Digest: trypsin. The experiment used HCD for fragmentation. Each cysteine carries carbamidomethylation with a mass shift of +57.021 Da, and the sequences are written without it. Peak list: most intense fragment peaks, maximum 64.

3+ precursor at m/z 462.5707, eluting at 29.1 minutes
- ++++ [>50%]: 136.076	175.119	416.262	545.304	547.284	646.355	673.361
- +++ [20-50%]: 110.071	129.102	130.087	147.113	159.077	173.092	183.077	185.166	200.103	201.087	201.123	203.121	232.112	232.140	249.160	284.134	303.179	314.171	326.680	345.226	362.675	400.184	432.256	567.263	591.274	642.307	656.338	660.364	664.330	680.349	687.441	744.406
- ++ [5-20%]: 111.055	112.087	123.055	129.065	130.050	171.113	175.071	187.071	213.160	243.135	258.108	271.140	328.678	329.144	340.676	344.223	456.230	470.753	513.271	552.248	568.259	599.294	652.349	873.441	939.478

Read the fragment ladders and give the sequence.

The 3+ precursor at m/z 462.5707 corresponds to a neutral mass of 1384.690 Da.

y ladder from the C-terminus, baseline water + proton = 19.018:
y1 175.119: +156.101 = R
y2 303.179: +128.060 = Q
y3 416.262: +113.083 = L/I
y4 545.304: +129.042 = E
y5 673.361: +128.057 = Q
y6 744.406: +71.045 = A
y7 873.441: +129.035 = E
The whole peptide (MH+) lies 512.26 above the last y ion, matching a stretch of undetermined residues

b series | from N-terminus | start H+ (1.007):
b2 200.103: +199.096 = a gap consistent with A + Q
b3 271.140: +71.037 = A
b4 400.184: +129.044 = E
b5 513.271: +113.087 = L/I
b6 642.307: +129.036 = E

From these steps alone: [199.096]AELEAQELQR. Read L as L or I.

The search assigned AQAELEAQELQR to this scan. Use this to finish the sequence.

- AQ: calculated 199.096, observed 199.096
Whole peptide: calculated 1384.695 Da, measured 1384.690.

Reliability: 0.99
Peak identities: imm(R-NH3) 112.087 | y1 175.119 | b2-NH3 183.077 | b2 200.103 | b3 271.140 | y2 303.179 | int. AEL 314.171 | int. QAE 329.144 | b4 400.184 | y3 416.262 | b5 513.271 | y4 545.304 | b6 642.307 | y5-NH3 656.338 | y5 673.361 | y6 744.406 | y7 873.441